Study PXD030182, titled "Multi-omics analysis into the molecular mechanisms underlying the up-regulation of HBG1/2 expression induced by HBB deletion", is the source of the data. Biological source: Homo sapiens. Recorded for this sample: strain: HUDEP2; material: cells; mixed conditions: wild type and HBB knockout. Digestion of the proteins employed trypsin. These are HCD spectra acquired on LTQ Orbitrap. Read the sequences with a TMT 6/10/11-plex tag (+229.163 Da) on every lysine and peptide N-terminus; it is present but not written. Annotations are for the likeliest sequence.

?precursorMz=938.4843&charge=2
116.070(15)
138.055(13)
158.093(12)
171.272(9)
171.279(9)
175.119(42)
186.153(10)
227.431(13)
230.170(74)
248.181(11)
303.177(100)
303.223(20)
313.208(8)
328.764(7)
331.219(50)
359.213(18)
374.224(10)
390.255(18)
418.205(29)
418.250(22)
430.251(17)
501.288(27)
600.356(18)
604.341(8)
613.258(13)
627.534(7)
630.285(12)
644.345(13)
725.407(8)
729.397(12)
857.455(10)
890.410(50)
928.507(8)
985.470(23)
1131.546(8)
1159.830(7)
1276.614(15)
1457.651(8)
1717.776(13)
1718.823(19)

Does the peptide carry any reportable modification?
No modifications to list.

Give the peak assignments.
158.093 [y1-NH3+], 175.119 [y1+], 230.170 [cleaved tag], 303.177 [y3+], 331.219 [a1+], 359.213 [b1+], 430.251 [b2+], 501.288 [b3+], 600.356 [b4+], 604.341 [y6+], 729.397 [b5+], 857.455 [b6+], 1276.614 [y12+]

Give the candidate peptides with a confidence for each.
EAAVEQAQSETSLGAR
Assignment confidence: 99%

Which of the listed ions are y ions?
y1, y3, y6 and y12.

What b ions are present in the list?
b1, b2, b3, b4, b5 and b6.